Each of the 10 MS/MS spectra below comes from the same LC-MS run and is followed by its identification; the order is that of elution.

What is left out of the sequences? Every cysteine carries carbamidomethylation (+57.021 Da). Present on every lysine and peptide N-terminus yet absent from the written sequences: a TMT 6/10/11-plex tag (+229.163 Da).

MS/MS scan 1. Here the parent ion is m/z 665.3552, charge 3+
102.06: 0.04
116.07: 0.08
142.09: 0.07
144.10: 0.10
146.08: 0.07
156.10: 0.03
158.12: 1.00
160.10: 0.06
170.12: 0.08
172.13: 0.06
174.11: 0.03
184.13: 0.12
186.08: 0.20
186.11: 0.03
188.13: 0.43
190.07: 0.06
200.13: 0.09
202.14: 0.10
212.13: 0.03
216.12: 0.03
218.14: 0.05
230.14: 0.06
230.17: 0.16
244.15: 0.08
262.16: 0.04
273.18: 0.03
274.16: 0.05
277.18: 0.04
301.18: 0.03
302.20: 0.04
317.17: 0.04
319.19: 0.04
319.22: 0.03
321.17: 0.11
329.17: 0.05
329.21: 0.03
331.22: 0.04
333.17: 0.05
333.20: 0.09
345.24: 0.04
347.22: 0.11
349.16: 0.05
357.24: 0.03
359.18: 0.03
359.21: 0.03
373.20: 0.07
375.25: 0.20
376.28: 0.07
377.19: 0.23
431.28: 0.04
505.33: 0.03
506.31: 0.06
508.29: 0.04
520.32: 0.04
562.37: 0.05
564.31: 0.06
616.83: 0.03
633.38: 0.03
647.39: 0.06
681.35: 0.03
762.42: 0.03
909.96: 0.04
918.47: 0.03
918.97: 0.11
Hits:
  EEKEEEEQEK, highly likely, 90%
Molecular formula: C76[13C]12H143N16[15N]3O32
Share of listed intensity explained: 11%
Protein match: Caldesmon 1 (Cald1, E9QA15)
Taxon: Mus musculus
Annotated peaks: imm(E) (102.06) | cleaved tag (230.17) | y2-H2O++ (244.15) | a1+ (331.22) | b1+ (359.21) | y4-NH3++ (373.20) | y1+ (376.28) | b6++ (616.83) | y3+ (633.38) | b7++ (681.35) | y4+ (762.42)

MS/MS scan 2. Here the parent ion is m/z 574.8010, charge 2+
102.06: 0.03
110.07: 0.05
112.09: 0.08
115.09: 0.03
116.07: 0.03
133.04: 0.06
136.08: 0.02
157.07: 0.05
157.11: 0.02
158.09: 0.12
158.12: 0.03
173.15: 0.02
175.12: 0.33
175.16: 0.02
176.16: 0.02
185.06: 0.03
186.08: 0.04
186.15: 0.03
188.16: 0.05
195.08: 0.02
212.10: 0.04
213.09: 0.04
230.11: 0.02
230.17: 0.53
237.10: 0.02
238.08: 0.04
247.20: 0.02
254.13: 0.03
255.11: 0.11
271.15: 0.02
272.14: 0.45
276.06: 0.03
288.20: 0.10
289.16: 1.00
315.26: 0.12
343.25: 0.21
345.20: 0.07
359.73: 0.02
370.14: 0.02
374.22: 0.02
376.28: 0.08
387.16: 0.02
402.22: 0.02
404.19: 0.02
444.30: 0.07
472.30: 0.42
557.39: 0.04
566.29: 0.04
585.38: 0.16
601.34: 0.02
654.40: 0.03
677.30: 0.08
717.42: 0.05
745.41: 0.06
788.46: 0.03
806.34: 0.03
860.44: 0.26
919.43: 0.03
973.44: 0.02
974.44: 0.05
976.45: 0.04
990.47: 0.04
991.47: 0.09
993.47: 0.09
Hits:
  LELCDNR, almost certain, 99%
Molecular formula: C44[13C]4H82N13[15N]O16S
Share of listed intensity explained: 73%
Protein match: Cytochrome b-c1 complex subunit 6, mitochondrial (Uqcrh, P99028)
Taxon: Mus musculus
Annotated peaks: imm(E) (102.06) | imm(R-NH3) (112.09) | imm(C(cam)) (133.04) | y1-H2O+ (157.11) | y1-NH3+ (158.09) | y1+ (175.12) | cleaved tag (230.17) | y2-H2O+ (271.15) | y2-NH3+ (272.14) | int. CD (276.06) | y2+ (289.16) | a1+ (315.26) | b1+ (343.25) | y3-NH3+ (387.16) | y3+ (404.19) | a2+ (444.30) | b2+ (472.30) | a3+ (557.39) | precursor-NH3++ (566.29) | b3+ (585.38) | y5+ (677.30) | a4+ (717.42) | b4+ (745.41) | y6+ (806.34) | b5+ (860.44)

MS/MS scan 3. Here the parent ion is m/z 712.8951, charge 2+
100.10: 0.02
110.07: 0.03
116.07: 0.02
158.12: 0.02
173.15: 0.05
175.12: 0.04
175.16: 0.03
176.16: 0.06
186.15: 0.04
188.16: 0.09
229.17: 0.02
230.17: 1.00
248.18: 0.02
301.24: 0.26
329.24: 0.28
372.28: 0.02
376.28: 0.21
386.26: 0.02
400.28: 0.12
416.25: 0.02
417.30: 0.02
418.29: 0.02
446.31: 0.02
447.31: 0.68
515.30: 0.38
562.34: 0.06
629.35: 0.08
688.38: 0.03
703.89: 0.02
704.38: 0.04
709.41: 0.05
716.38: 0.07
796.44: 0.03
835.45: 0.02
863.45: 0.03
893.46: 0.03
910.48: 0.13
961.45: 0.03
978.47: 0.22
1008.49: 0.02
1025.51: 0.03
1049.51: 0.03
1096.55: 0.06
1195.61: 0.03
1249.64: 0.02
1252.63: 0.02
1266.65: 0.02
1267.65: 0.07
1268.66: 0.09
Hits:
  VADNSFDAK, almost certain, 99%
Molecular formula: C57[13C]8H103N13[15N]2O20
Share of listed intensity explained: 83%
Protein match: Nucleolar and coiled-body phosphoprotein 1 (Nolc1, E9Q5C9)
Taxon: Mus musculus
Annotated peaks: cleaved tag (230.17) | a1+ (301.24) | b1+ (329.24) | a2+ (372.28) | y1+ (376.28) | b2+ (400.28) | y2+ (447.31) | b3+ (515.30) | y3+ (562.34) | b4+ (629.35) | a5+ (688.38) | precursor-H2O++ (703.89) | precursor-NH3++ (704.38) | y4+ (709.41) | b5+ (716.38) | y5+ (796.44) | a6+ (835.45) | b6+ (863.45) | y6-NH3+ (893.46) | y6+ (910.48) | b7-NH3+ (961.45) | b7+ (978.47) | y7-NH3+ (1008.49) | y7+ (1025.51) | b8+ (1049.51) | y8+ (1096.55)

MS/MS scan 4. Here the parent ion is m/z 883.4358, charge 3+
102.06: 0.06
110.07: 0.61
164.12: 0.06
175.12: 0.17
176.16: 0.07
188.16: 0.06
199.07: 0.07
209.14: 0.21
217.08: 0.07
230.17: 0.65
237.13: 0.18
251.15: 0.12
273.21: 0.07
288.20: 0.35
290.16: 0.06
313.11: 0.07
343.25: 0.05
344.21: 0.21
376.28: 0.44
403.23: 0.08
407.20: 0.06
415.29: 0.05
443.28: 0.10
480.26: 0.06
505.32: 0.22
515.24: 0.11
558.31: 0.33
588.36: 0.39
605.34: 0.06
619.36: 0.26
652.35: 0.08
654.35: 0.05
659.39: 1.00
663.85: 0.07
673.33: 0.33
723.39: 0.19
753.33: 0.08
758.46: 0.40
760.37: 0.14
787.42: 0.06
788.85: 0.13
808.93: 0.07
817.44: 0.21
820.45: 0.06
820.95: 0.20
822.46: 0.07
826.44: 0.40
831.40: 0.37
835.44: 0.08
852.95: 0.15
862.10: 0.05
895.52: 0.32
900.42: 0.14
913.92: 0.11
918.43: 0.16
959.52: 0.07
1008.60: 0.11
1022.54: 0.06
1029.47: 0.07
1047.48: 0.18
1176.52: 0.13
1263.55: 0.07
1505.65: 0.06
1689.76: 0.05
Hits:
  NVDDSASEESNQALHVAM(ox)EK, almost certain, 99%
Molecular formula: C103[13C]8H180N28[15N]2O42S
Share of listed intensity explained: 66%
Protein match: Golgin subfamily A member 2 (Golga2, Q921M4)
Taxon: Mus musculus
Annotated peaks: imm(E) (102.06) | imm(H) (110.07) | cleaved tag (230.17) | b1+ (344.21) | y1+ (376.28) | a2+ (415.29) | b2+ (443.28) | y6++ (480.26) | y2+ (505.32) | b3+ (558.31) | y3-CH4SO+ (588.36) | y3+ (652.35) | y4-CH4SO+ (659.39) | b4+ (673.33) | y4+ (723.39) | y5-CH4SO+ (758.46) | b5+ (760.37) | y5+ (822.46) | b6+ (831.40) | precursor-CH4SO+++ (862.10) | y6-CH4SO+ (895.52) | b7-H2O+ (900.42) | b15++ (913.92) | b7+ (918.43) | y6+ (959.52) | y7-CH4SO+ (1008.60) | b8-H2O+ (1029.47) | b8+ (1047.48) | b9+ (1176.52) | b10+ (1263.55) | b12+ (1505.65) | b14+ (1689.76)

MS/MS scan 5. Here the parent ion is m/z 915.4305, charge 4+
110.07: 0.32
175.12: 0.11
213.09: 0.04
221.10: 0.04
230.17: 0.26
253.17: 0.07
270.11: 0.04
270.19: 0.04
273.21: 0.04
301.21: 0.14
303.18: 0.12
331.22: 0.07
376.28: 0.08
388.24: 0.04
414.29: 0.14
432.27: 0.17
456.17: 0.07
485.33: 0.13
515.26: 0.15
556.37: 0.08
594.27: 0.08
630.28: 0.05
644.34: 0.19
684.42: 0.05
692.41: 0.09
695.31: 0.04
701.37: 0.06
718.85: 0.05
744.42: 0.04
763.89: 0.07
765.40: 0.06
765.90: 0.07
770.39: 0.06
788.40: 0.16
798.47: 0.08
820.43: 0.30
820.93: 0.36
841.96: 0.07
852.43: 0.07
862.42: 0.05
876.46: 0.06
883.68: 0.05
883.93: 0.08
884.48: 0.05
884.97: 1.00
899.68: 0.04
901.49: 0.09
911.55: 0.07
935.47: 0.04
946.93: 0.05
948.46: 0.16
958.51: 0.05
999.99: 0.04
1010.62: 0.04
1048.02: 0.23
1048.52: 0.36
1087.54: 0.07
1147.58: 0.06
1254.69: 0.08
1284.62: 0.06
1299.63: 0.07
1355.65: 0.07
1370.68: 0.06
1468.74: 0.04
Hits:
  TTPDGSIGEM(ox)EHPENDLRPLPDVAM(ox)TGTCTR, highly likely, 90%
Molecular formula: C147[13C]4H245N42[15N]O56S3
Share of listed intensity explained: 41%
Protein match: Protocadherin 1 (Pcdh1, F7BJK1)
Taxon: Mus musculus
Annotated peaks: imm(H) (110.07) | y1+ (175.12) | cleaved tag (230.17) | int. PDG (270.11) | b1+ (331.22) | b2+ (432.27) | int. PEND (456.17) | y5+ (594.27) | b4+ (644.34) | y6+ (695.31) | b5+ (701.37) | b6-H2O+ (770.39) | b6+ (788.40) | y15-CH4SO++ (820.43) | y15-CH4SO++ M+1 (820.93) | y15++ (852.43) | b7+ (901.49) | y9-CH4SO+ (948.46) | b8+ (958.51) | b9+ (1087.54) | b11-CH4SO+ (1299.63) | y13-CH4SO+ (1370.68)

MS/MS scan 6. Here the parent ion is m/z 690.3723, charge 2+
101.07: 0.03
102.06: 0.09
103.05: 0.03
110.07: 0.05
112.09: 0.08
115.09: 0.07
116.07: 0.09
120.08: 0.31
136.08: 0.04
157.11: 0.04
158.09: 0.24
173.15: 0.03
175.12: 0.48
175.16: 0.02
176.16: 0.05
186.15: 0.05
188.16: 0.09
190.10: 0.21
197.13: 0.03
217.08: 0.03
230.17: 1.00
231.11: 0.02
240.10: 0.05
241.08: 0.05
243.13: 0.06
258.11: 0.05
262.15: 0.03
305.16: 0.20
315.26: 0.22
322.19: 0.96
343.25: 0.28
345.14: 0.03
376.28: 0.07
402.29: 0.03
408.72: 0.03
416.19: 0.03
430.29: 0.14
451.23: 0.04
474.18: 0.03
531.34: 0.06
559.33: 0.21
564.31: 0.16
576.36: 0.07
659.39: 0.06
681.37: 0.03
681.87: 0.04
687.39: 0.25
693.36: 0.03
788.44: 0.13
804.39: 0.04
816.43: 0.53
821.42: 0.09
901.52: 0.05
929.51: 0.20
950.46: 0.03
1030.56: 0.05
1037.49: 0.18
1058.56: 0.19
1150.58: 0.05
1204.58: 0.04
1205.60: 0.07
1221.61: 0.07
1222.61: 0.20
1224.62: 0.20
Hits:
  LSEQELEFR, almost certain, 99%
Molecular formula: C58[13C]4H99N14[15N]O20
Share of listed intensity explained: 80%
Protein match: MICOS complex subunit Mic60 (Immt, Q8CAQ8)
Taxon: Mus musculus
Annotated peaks: imm(Q) (101.07) | imm(E) (102.06) | imm(R-NH3) (112.09) | imm(F) (120.08) | y1-H2O+ (157.11) | y1-NH3+ (158.09) | y1+ (175.12) | int. SE (217.08) | cleaved tag (230.17) | int. EQ-H2O (240.10) | int. EL (243.13) | int. EQ (258.11) | y2-NH3+ (305.16) | a1+ (315.26) | y2+ (322.19) | b1+ (343.25) | int. SEQ (345.14) | a2+ (402.29) | b2+ (430.29) | y3+ (451.23) | int. SEQE (474.18) | a3+ (531.34) | b3+ (559.33) | y4+ (564.31) | a4+ (659.39) | precursor-H2O++ (681.37) | precursor-H2O++ M+1 (681.87) | b4+ (687.39) | y5+ (693.36) | a5+ (788.44) | y6-NH3+ (804.39) | b5+ (816.43) | y6+ (821.42) | a6+ (901.52) | b6+ (929.51) | y7+ (950.46) | a7+ (1030.56) | y8+ (1037.49) | b7+ (1058.56)

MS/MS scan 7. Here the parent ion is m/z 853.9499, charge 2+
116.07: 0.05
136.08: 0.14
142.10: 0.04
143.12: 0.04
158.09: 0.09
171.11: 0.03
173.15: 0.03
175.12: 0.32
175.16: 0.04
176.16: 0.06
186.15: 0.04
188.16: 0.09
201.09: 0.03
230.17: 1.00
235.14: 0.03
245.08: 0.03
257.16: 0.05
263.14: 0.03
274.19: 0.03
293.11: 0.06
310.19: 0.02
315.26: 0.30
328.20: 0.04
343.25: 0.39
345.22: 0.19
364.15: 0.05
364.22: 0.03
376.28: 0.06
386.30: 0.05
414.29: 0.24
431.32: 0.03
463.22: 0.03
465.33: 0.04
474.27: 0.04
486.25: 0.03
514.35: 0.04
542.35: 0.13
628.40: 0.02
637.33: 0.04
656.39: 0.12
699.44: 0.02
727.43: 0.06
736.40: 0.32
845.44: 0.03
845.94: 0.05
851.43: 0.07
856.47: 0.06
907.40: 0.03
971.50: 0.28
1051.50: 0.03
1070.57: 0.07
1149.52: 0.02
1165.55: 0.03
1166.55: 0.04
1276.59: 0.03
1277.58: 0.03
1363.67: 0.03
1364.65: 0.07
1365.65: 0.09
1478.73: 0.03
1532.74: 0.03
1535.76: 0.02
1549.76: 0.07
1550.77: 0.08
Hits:
  LAQNAEDVYEAVR, almost certain, 99%
Molecular formula: C71[13C]4H120N19[15N]O25
Share of listed intensity explained: 85%
Protein match: Serine protease HTRA2, mitochondrial (Htra2, Q9JIY5)
Taxon: Mus musculus
Annotated peaks: imm(Y) (136.08) | int. AV-CO (143.12) | y1-NH3+ (158.09) | int. AV (171.11) | y1+ (175.12) | int. AE (201.09) | cleaved tag (230.17) | int. VY-CO (235.14) | int. ED (245.08) | y2-NH3+ (257.16) | int. VY (263.14) | y2+ (274.19) | int. YE (293.11) | a1+ (315.26) | y3-NH3+ (328.20) | b1+ (343.25) | y3+ (345.22) | int. YEA (364.15) | a2+ (386.30) | b2+ (414.29) | int. VYEA (463.22) | y4+ (474.27) | a3+ (514.35) | b3+ (542.35) | a4+ (628.40) | y5+ (637.33) | b4+ (656.39) | a5+ (699.44) | b5+ (727.43) | y6+ (736.40) | precursor-NH3++ (845.44) | precursor-NH3++ M+1 (845.94) | y7+ (851.43) | b6+ (856.47) | b7+ (971.50) | y9+ (1051.50) | b8+ (1070.57) | y10+ (1165.55) | y10+ M+1 (1166.55) | y11-NH3+ (1276.59) | y11-NH3+ M+1 (1277.58) | y12+ (1364.65) | y12+ M+1 (1365.65)

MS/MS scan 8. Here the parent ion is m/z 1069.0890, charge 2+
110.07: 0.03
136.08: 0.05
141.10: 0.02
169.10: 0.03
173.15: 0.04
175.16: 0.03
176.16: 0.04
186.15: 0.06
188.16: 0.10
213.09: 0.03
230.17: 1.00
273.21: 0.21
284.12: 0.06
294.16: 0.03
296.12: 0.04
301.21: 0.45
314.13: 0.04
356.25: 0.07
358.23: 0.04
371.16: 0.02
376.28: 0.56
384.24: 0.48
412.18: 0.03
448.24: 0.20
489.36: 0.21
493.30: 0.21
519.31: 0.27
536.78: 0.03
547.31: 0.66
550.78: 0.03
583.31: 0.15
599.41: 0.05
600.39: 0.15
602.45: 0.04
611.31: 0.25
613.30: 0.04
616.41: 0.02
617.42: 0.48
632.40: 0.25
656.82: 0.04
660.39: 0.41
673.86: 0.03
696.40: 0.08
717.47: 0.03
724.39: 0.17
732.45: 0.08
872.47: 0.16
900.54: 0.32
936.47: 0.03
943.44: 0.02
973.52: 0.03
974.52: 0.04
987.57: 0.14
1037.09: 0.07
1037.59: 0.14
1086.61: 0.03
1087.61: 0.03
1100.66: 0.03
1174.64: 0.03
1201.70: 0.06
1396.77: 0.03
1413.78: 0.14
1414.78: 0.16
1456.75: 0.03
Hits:
  AM(ox)YLPDTLSPADQLK, almost certain, 99%
Molecular formula: C90[13C]8H159N19[15N]2O29S
Share of listed intensity explained: 83%
Protein match: Mitochondrial proton/calcium exchanger protein (Letm1, Q9Z2I0)
Taxon: Mus musculus
Annotated peaks: imm(Y) (136.08) | int. PA-CO (141.10) | int. PA (169.10) | int. PD (213.09) | cleaved tag (230.17) | a1+ (273.21) | int. PAD (284.12) | int. PDT-H2O (296.12) | b1+ (301.21) | int. PDT (314.13) | int. SPAD (371.16) | y1+ (376.28) | b2-CH4SO+ (384.24) | int. PADQ (412.18) | b2+ (448.24) | y2+ (489.36) | b3-CH4SO+ (547.31) | a3+ (583.31) | y3-H2O+ (599.41) | y3-NH3+ (600.39) | b3+ (611.31) | y3+ (617.42) | b4-CH4SO+ (660.39) | a4+ (696.40) | b4+ (724.39) | y4+ (732.45) | b6-CH4SO+ (872.47) | y6+ (900.54) | b6+ (936.47) | b7-CH4SO+ (973.52) | b7-CH4SO+ M+1 (974.52) | y7+ (987.57) | precursor-CH4SO++ (1037.09) | precursor-CH4SO++ M+1 (1037.59) | b8-CH4SO+ (1086.61) | b8-CH4SO+ M+1 (1087.61) | y8+ (1100.66) | y9+ (1201.70) | y11+ (1413.78) | y11+ M+1 (1414.78) | b12-CH4SO+ (1456.75)

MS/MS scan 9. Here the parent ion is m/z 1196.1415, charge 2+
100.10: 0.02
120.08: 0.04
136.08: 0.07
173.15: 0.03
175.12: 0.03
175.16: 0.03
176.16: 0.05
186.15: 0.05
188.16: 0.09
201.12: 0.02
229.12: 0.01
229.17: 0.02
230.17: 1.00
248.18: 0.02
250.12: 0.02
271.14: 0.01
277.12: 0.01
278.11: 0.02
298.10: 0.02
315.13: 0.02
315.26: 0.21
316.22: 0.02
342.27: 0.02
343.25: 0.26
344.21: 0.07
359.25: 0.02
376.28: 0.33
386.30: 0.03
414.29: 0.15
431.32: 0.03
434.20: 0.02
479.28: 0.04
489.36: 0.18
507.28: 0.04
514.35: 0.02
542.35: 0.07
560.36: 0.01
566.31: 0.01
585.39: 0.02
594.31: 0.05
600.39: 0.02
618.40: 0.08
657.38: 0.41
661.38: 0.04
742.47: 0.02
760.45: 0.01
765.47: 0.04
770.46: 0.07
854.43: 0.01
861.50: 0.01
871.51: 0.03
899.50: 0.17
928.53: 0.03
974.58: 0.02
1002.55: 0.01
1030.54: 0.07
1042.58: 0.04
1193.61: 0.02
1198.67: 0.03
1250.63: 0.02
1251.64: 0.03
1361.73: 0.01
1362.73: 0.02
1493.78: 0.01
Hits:
  IAQDLEMYGVNYFEIK, almost certain, 99%
Molecular formula: C105[13C]8H173N21[15N]2O31S
Share of listed intensity explained: 83%
Protein match: Radixin (Rdx, P26043)
Taxon: Mus musculus
Annotated peaks: imm(F) (120.08) | imm(Y) (136.08) | int. DL-CO (201.12) | int. DL (229.12) | cleaved tag (230.17) | int. NY-CO (250.12) | int. GVN (271.14) | int. FE (277.12) | int. NY (278.11) | int. AQD (315.13) | a1+ (315.26) | b1+ (343.25) | y1-NH3+ (359.25) | y1+ (376.28) | a2+ (386.30) | b2+ (414.29) | int. YGVN (434.20) | y2+ (489.36) | a3+ (514.35) | b3+ (542.35) | y3-H2O+ (600.39) | y3+ (618.40) | b4+ (657.38) | a5+ (742.47) | y4+ (765.47) | b5+ (770.46) | a6+ (871.51) | b6+ (899.50) | y5+ (928.53) | a7+ (1002.55) | b7+ (1030.54) | y6+ (1042.58) | b8+ (1193.61) | y8+ (1198.67) | b9+ (1250.63) | b9+ M+1 (1251.64) | y9+ (1361.73) | y9+ M+1 (1362.73)

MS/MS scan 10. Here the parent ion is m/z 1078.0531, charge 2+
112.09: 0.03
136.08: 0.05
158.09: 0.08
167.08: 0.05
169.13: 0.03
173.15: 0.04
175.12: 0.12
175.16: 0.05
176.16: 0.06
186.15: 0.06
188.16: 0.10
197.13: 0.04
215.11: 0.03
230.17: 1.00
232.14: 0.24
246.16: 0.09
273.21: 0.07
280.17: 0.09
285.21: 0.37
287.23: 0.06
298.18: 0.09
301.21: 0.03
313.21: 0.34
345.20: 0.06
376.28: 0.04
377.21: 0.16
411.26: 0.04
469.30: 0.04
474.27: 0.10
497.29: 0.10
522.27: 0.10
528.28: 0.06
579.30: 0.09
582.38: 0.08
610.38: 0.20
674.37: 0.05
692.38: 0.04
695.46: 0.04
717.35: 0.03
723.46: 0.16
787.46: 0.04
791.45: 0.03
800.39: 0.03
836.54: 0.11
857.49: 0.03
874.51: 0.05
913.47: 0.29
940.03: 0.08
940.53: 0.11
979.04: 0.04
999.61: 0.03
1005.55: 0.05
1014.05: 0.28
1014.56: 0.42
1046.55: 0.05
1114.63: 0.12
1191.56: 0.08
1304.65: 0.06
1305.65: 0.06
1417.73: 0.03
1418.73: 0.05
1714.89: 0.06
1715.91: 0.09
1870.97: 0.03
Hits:
  M(ox)PSLIIYDIM(ox)NELEGR, highly likely, 90%
Molecular formula: C91[13C]4H156N21[15N]O30S2
Share of listed intensity explained: 49%
Protein match: Small ribosomal subunit protein mS39 (Ptcd3, Q14C51)
Taxon: Mus musculus
Annotated peaks: imm(R-NH3) (112.09) | imm(Y) (136.08) | y1-NH3+ (158.09) | y1+ (175.12) | y2-NH3+ (215.11) | cleaved tag (230.17) | y2+ (232.14) | b1+ (377.21) | b3-CH4SO+ (497.29) | b4-CH4SO+ (610.38) | b4+ (674.37) | y6+ (717.35) | b5-CH4SO+ (723.46) | b5+ (787.46) | y7-CH4SO+ (800.39) | b6-CH4SO+ (836.54) | y8-CH4SO+ (913.47) | b7-CH4SO+ (999.61) | b8-CH4SO+ (1114.63) | y10-CH4SO+ (1191.56) | y11-CH4SO+ (1304.65) | y11-CH4SO+ M+1 (1305.65) | y12-CH4SO+ (1417.73) | y12-CH4SO+ M+1 (1418.73) | y15-CH4SO+ (1714.89) | y15-CH4SO+ M+1 (1715.91)

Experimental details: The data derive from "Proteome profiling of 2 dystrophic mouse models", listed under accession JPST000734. Organism: Mus musculus. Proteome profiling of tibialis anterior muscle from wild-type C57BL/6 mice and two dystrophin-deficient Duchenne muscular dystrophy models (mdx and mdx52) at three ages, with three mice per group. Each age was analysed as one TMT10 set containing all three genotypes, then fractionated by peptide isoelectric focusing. The sample: strain: C57BL/6 background; material: tibialis anterior muscle; health: mixed: healthy and Duchenne muscular dystrophy models; time: 16 weeks of age; multiplexed genotypes: wild type, mdx, mdx52 (3 mice each); fraction: IEF fraction 28. Proteolysis: trypsin. The mass spectrometer used was Q Exactive, with HCD as the fragmentation method.